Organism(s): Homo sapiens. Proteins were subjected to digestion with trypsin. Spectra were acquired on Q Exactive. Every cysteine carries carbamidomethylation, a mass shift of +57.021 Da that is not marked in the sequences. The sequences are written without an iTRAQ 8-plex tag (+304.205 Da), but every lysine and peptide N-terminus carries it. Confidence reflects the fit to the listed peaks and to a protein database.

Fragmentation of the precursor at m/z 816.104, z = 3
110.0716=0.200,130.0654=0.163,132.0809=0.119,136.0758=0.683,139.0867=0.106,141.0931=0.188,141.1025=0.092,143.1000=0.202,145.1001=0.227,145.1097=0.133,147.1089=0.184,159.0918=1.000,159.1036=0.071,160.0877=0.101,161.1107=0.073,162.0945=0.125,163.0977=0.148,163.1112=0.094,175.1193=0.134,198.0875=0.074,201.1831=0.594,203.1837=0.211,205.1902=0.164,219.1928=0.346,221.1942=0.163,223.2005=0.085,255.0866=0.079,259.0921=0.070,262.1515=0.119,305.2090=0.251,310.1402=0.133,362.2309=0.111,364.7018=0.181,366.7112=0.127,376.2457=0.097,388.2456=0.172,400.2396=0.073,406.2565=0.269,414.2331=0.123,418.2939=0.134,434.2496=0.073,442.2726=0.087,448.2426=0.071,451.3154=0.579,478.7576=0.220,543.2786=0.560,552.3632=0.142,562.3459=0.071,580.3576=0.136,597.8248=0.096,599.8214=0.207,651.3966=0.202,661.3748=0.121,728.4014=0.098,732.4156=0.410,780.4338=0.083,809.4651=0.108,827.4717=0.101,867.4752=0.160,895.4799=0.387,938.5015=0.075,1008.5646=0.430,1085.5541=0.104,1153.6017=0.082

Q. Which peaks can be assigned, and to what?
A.
- 451.3154: y(1) +K
- 580.3576: y(2) +E
- 651.3966: y(3) +A
- 780.4338: y(4) +E
- 867.4752: y(5) +S
- 938.5015: y(6) +A
- 1153.6017: y(9) +GTG
- 406.2565: b(1) +T
- 661.3748: b(4) +PSA
- 732.4156: b(5) +A
- 895.4799: b(6) +Y
- 1008.5646: b(7) +L
- 562.3459: a(3)
- 136.0758: immonium Y
- 159.0918: immonium W
- 305.2090: tag ion

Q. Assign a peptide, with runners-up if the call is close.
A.
  TPSAAYLWVGTGASEAEK, 99%

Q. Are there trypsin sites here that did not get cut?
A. No.

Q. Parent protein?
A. Gelsolin (GSN, P06396), residues 598 to 615.

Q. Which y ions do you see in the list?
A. y1, y2, y3, y4, y5, y6 and y9.